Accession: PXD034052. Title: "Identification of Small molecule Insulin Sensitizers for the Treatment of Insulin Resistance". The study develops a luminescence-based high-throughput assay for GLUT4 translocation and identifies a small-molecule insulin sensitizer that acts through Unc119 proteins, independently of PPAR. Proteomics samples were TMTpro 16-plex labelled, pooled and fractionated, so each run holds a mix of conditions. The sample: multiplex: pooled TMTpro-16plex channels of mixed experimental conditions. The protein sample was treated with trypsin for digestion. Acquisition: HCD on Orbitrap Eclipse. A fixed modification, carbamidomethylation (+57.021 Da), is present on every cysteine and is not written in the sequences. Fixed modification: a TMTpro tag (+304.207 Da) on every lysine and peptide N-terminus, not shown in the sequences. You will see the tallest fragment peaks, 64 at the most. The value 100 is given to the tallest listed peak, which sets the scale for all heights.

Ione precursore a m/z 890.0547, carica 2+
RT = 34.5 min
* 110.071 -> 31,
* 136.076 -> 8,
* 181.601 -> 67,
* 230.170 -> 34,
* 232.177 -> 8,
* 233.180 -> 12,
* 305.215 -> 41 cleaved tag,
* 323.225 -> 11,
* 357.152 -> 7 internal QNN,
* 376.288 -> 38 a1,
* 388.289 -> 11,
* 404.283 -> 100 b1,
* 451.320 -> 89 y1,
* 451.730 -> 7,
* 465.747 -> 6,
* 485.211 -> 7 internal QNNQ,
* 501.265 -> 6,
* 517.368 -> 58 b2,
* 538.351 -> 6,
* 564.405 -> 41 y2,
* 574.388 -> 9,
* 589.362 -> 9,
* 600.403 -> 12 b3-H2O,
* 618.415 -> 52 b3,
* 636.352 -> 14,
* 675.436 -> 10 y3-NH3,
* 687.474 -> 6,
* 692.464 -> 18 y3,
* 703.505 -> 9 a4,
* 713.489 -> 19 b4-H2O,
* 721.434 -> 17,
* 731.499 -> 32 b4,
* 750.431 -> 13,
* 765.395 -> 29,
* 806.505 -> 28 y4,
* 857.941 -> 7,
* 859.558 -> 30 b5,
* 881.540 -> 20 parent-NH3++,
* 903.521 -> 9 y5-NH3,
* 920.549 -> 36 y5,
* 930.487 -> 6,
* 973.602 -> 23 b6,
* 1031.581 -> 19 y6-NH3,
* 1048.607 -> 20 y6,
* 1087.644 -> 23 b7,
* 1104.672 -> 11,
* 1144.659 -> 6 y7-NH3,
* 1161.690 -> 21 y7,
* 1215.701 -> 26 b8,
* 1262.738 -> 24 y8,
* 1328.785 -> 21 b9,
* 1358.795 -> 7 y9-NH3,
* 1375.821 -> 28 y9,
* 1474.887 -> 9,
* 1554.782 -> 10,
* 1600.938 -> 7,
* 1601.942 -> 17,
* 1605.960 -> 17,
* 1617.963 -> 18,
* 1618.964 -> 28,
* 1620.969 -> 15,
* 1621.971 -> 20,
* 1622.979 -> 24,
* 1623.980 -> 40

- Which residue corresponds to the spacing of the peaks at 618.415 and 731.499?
  Delta = 113.084; match: leucine or isoleucine (L/I) (residue mass 113.084).

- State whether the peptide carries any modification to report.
  None.

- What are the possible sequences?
  VLTLQNNQLK
Match probability: 99%
Next best: none in contention

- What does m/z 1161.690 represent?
  Ion: y7. m/z: 1161.690. Corresponds to the last 7 residues (LQNNQLK), charge 1+.

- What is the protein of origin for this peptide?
  Leucine-rich repeat-containing G-protein coupled receptor 4 (Lgr4, A2ARI4), residues 109 to 118.

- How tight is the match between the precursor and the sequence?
  Theoretical m/z = 890.0528, thus error = +2.1 ppm.